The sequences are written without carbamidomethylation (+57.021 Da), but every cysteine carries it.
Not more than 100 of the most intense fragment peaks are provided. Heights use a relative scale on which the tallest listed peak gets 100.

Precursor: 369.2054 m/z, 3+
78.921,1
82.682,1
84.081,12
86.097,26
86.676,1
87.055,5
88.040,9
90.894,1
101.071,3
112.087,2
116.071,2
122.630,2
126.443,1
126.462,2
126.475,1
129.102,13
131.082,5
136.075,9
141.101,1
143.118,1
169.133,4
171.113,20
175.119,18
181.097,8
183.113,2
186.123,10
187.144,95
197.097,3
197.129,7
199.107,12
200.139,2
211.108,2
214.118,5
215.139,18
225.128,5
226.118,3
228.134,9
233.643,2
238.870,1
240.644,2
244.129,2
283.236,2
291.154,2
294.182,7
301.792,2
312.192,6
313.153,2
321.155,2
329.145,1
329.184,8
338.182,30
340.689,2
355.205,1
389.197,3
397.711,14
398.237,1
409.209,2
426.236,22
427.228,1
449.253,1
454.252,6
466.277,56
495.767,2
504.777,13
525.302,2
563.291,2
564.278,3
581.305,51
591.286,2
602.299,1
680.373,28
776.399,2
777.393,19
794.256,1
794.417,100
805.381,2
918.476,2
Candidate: PTINVDKYR - 99%
Modified residues: none
Chemical formula: C49H80N14O15
Mass error: +1.5 ppm
Bonds covered: 8 of 8
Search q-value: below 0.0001
Species: Sordaria macrospora
Neutral mass: 1104.594 Da
Explained peaks: 175.119 (y1), 338.182 (y2), 466.277 (y3), 233.643 (y3^2), 581.305 (y4), 291.154 (y4^2), 680.373 (y5), 340.689 (y5^2), 794.417 (y6), 397.711 (y6^2), 454.252 (y7^2), 504.777 (y8^2), 199.107 (b2), 312.192 (b3), 426.236 (b4), 525.302 (b5), 321.155 (y2-NH3), 449.253 (y3-NH3), 225.128 (y3-NH3^2), 563.291 (y4-H2O), 564.278 (y4-NH3), 776.399 (y6-H2O), 777.393 (y6-NH3), 389.197 (y6-NH3^2), 495.767 (y8-H2O^2), 181.097 (b2-H2O), 294.182 (b3-H2O), 409.209 (b4-NH3), 171.113 (a2), 398.237 (a4), 186.123 (int. NV-CO), 187.144 (int. TI-CO), 197.129 (int. TI-H2O), 200.139 (int. IN-CO), 214.118 (int. NV), 215.139 (int. TI), 228.134 (int. IN), 244.129 (int. DK), 329.145 (int. NVD), 329.184 (int. TIN), 84.081 (imm. K-NH3), 86.097 (imm. L/I), 87.055 (imm. N), 88.040 (imm. D), 112.087 (imm. R-NH3), 136.075 (imm. Y)

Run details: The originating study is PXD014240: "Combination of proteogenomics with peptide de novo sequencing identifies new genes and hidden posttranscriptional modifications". The sample comes from Sordaria macrospora. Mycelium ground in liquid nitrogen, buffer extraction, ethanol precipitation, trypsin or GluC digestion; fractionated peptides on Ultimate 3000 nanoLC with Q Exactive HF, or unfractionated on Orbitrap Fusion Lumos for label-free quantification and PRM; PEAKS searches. Conditions of this sample: strain: R19027 (wild type); genotype: wild type; genome: PRJNA391581; material: mycelium; time: 7 days; medium: BMM liquid medium; method: trypsin digestion, pH 8. Protein cleavage by trypsin.